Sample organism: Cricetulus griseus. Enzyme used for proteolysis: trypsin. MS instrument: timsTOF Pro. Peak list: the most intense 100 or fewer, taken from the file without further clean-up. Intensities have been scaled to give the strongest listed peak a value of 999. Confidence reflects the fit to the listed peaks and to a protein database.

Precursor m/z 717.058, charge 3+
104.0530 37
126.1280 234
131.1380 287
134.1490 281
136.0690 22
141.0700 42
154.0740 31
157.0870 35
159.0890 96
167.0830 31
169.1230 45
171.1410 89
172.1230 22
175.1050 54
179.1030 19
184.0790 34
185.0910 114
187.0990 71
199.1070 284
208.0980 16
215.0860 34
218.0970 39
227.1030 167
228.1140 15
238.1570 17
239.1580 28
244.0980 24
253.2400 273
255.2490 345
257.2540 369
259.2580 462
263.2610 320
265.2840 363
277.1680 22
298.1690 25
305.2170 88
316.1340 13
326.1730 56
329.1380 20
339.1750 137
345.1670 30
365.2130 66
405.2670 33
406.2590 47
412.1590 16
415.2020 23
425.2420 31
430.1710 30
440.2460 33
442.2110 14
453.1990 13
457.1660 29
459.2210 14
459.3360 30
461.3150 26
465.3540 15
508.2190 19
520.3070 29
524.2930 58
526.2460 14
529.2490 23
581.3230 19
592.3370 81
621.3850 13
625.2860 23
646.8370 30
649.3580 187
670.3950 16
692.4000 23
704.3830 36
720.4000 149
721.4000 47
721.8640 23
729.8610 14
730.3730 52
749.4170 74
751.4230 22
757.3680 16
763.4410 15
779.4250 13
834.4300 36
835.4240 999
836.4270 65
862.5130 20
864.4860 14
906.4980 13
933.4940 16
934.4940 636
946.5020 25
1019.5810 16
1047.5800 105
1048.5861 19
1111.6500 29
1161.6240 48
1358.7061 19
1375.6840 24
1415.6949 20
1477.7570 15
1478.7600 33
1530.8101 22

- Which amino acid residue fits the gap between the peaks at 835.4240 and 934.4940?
  Difference 99.0700, in line with valine (V) (residue mass 99.0684).

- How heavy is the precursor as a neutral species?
  2148.152 Da, where the mass equals 3 times (m/z − 1.00728).

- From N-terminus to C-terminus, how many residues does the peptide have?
  A total of 17 residues.

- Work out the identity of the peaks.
  m/z 406.26: b1 +[TMTpro]-T
m/z 592.34: b2 +W
m/z 649.36: b3 +G
m/z 720.40: b4 +A
m/z 835.42: b5 +D
m/z 934.49: b6 +V
m/z 1047.58: b7 +I
m/z 1161.62: b8 +N
m/z 1375.68: b10-H2O
m/z 1477.76: b11-NH3
m/z 692.40: a4
m/z 906.50: a6
m/z 1019.58: a7
m/z 326.17: internal VPE
m/z 430.17: internal WGAD
m/z 104.05: imm M
m/z 159.09: imm W
m/z 126.13: reporter
m/z 131.14: reporter
m/z 134.15: reporter
m/z 721.40: b4 iso1
m/z 836.43: b5 iso1
m/z 1048.59: b7 iso1

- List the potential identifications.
  [TMTpro]-TWGADVINMTTVPEVVL
How sure: confident, 99%
Close rivals: nothing close

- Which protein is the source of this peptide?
  S-methyl-5'-thioadenosine phosphorylase (MTAP, G3I0I7), residues 175 to 191.

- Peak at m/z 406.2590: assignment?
  mz=406.2590; ion=b1; description=the first residue (T), charge 1+